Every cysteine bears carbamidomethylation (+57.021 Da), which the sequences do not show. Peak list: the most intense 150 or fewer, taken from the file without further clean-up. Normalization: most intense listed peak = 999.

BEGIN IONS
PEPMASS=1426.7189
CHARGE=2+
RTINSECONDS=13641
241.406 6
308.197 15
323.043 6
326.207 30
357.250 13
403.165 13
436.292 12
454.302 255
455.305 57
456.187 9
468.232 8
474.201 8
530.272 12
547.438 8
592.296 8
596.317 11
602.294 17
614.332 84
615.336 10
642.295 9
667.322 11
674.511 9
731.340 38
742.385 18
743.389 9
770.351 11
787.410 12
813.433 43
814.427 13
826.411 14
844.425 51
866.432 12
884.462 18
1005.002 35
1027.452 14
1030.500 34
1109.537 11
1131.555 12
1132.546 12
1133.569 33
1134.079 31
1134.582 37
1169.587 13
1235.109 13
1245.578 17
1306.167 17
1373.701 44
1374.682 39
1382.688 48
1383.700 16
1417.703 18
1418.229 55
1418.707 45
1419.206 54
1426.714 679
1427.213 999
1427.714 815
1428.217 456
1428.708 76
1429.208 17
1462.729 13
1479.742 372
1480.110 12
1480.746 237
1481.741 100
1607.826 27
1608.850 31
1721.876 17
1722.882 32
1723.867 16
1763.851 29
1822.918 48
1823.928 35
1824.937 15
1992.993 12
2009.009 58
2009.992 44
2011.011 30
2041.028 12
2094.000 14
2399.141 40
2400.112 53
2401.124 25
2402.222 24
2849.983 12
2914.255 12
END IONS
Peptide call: LECLASGIWTNKPPQCLAAQCPPLK
Confidence in the match: high, 98%
Explained intensity: 86%
Protein match: P-selectin (SELP, P16109)
Marked peaks:
mz,ion
357.250,y3
454.302,y4
614.332,y5
742.385,y6
813.433,y7
884.462,y8
1382.688,y12
1479.742,y13
1607.826,y14
1721.876,y15
1822.918,y16
2009.009,y17
1005.002,y17 2+
1133.569,y20 2+
403.165,b3
731.340,b7
844.425,b8
1030.500,b9
1131.555,b10
1245.578,b11
1373.701,b12
2399.141,b21
436.292,y4-H2O
1462.729,y13-NH3
826.411,b8-H2O
2094.000,b19-NH3
1417.703,precursor-H2O 2+
1418.229,precursor-NH3 2+
1426.714,precursor 2+
308.197,internal-PPL
474.201,internal-ECLA
530.272,internal-WTNK
667.322,internal-PPQCLA
455.305,y4 isotope
615.336,y5 isotope
743.389,y6 isotope
1134.079,y20 2+ isotope
1134.582,y20 2+ 2nd isotope
1383.700,y12 isotope
1427.213,precursor 2+ isotope
1427.714,precursor 2+ 2nd isotope
1428.217,precursor 2+ 3rd isotope
1480.746,y13 isotope
1481.741,y13 2nd isotope
1722.882,y15 isotope
1823.928,y16 isotope
1824.937,y16 2nd isotope

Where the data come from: Organism(s): Homo sapiens. Recorded for this sample: material: peripheral blood mononuclear cell nuclear extract; treatment: none (nuclear proteome); extract: nuclear extract, FASP digest; method: label-free, SAX fractionation; fraction: SAX pH 8. Digestion was done with trypsin. Which fragmentation method? HCD.